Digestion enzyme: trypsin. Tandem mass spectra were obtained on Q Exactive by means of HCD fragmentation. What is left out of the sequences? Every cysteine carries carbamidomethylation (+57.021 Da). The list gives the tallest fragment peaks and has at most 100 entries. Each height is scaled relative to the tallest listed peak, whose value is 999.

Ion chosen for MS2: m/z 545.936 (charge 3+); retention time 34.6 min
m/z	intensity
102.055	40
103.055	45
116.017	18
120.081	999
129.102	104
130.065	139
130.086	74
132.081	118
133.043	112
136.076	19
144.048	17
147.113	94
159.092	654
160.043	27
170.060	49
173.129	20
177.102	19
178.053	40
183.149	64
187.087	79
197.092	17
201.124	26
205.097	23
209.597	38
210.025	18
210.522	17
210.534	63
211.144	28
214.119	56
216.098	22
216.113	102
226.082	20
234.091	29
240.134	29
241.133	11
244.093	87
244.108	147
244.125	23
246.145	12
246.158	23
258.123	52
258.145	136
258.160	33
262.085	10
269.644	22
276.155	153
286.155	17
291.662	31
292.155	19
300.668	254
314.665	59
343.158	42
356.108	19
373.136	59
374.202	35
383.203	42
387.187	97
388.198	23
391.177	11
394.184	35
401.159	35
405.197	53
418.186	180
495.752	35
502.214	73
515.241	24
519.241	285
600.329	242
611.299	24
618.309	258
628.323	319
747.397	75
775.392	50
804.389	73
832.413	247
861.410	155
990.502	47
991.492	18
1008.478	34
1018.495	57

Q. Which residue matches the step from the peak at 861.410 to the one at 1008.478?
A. The spacing comes out at 147.068. That corresponds to phenylalanine (F), residue mass 147.068.

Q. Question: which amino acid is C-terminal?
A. K = lysine.

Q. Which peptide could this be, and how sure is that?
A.
#1 CTRPIFGWVNEEK	high

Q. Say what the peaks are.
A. 147.113 y_1+ +K, 276.155 y_2+ +E, 405.197 y_3+ +E, 519.241 y_4+ +N, 618.309 y_5+ +V, 804.389 y_6+ +W, 861.410 y_7+ +G, 1008.478 y_8+ +F, 262.085 b_2+ +CT, 418.186 b_3+ +R, 209.597 b_3++, 515.241 b_4+ +P, 258.123 b_4++, 628.323 b_5+ +I, 314.665 b_5++, 775.392 b_6+ +F, 388.198 b_6++, 832.413 b_7+ +G, 1018.495 b_8+ +W, 129.102 y_1-H2O+, 130.086 y_1-NH3+, 258.145 y_2-H2O+, 387.187 y_3-H2O+, 502.214 y_4-NH3+, 394.184 y_6-NH3++, 401.159 b_3-NH3+, 611.299 b_5-NH3+, 133.043 a_1+, 234.091 a_2+, 600.329 a_5+, 747.397 a_6+, 990.502 a_8+, 177.102 int(FG-CO), 183.149 int(PI-CO), 205.097 int(FG), 211.144 int(PI), 214.119 int(VN), 216.098 int(NE-CO), 216.113 int(GW-CO), 226.082 int(NE-H2O), 244.093 int(NE), 244.108 int(GW), 258.160 int(WV-CO), 286.155 int(WV), 343.158 int(VNE), 373.136 int(NEE), 391.177 int(FGW), 102.055 Imm-E, 120.081 Imm-F, 159.092 Imm-W

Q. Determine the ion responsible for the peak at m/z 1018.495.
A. The identity of the m/z 1018.495 peak is b_8+: the first 8 residues (CTRPIFGW), charge 1+.

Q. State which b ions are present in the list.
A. b2, b3, b4, b5, b6, b7 and b8.

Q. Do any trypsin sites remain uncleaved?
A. The peptide contains none.